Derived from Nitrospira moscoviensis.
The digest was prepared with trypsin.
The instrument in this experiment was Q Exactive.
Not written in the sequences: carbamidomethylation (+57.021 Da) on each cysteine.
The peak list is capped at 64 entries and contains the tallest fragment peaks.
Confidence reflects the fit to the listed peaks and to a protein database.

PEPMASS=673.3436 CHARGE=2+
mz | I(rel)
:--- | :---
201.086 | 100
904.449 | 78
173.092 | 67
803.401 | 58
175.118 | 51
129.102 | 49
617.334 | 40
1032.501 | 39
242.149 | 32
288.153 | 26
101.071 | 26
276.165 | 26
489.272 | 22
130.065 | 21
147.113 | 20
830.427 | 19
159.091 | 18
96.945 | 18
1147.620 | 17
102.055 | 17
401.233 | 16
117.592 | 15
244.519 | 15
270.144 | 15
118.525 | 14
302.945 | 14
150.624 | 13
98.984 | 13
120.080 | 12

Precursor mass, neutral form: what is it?
The m/z less the proton mass (1.00728), all multiplied by 2, is 1344.673 Da.

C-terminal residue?
R (arginine).

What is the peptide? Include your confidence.
AELQTWQNVTR (confidence 99%)

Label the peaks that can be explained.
{"201.086": "b2", "904.449": "y7", "173.092": "a2", "175.118": "y1", "617.334": "y5", "242.149": "int LQ", "101.071": "immonium Q", "276.165": "y2", "489.272": "y4", "159.091": "immonium W", "102.055": "immonium E"}

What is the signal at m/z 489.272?
That's y4 at m/z 489.272, in other words the last 4 residues (NVTR), charge 1+.

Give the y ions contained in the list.
y1, y2, y4, y5 and y7.